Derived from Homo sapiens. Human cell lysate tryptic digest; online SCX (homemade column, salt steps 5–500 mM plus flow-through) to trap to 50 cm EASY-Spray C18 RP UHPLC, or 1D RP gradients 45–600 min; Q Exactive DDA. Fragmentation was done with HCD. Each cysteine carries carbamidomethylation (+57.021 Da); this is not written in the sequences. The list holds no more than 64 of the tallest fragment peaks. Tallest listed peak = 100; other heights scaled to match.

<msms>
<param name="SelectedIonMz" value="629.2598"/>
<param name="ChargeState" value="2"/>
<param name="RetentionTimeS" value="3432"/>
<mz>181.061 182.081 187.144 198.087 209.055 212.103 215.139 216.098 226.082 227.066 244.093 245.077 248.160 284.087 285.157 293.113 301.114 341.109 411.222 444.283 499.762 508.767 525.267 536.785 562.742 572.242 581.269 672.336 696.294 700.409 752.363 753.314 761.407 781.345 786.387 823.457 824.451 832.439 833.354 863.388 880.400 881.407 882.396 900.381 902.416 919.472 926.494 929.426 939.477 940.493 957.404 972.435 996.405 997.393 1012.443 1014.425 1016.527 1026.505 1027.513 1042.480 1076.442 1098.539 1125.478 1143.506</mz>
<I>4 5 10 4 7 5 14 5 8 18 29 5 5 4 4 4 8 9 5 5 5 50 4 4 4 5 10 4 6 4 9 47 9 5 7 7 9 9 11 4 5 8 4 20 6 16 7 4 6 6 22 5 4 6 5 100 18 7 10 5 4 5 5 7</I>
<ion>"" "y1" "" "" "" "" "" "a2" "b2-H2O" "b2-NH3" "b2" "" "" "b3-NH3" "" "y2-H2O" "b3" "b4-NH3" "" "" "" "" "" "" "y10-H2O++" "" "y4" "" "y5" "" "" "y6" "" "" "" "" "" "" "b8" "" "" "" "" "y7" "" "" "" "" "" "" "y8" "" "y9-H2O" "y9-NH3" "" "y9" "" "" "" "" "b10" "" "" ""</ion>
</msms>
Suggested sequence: DQGGFGDRNEY 0.99
Molecular formula: C52H72N16O21
Theoretical neutral mass: 1256.5058 Da
Intensity explained: 50%
Protein match: Far upstream element-binding protein 2 (KHSRP, Q92945)
Precursor neutral mass: 1256.505 Da
Residues the ladder does not order: D1-Q2, N9-E10
Another precursor seems to contribute: LGNADNFNYTK (2+), giving y2 248.160, b3 285.157, y3 411.222, y4 525.267, y5 672.336, y8 972.435, y10 1143.506